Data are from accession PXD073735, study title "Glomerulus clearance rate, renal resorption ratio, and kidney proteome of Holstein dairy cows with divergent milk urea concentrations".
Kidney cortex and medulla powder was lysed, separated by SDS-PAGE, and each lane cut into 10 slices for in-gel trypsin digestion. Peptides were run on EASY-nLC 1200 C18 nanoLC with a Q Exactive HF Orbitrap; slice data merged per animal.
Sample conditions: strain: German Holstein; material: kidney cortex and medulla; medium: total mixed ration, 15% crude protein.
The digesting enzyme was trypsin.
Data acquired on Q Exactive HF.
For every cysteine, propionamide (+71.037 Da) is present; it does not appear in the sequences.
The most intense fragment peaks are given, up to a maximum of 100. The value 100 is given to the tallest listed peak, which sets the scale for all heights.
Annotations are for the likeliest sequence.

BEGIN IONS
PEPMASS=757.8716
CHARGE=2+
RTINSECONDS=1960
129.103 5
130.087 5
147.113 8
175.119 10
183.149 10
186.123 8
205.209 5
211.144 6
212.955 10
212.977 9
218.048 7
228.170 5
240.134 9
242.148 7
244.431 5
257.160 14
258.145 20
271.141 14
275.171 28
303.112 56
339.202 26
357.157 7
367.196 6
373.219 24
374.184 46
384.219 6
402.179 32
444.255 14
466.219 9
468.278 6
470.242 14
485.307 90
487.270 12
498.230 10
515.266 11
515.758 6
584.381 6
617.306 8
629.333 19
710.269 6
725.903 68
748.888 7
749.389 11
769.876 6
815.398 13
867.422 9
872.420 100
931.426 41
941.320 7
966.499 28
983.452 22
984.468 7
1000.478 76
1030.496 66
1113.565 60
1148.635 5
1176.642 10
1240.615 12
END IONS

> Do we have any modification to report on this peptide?
No, there is none to report.

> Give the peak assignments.
175.119 y1 | 373.219 y3 | 444.255 y4 | 629.333 y6 | 815.398 y8 | 872.420 y9 | 1000.478 y10 | 1113.565 y11 | 303.112 b3 | 402.179 b4 | 515.266 b5 | 983.452 y10-NH3 | 374.184 a4 | 487.270 a5 | 271.141 internal GNV

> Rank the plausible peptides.
MGNVLQGGEGQAPTR
Confidence in the match: very high

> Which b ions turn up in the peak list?
b3, b4 and b5.

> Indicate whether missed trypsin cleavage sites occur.
There are none.

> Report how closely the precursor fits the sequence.
Calculated m/z: 757.8726; error: -1.4 ppm.

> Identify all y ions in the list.
y1, y3, y4, y6, y8, y9, y10 and y11.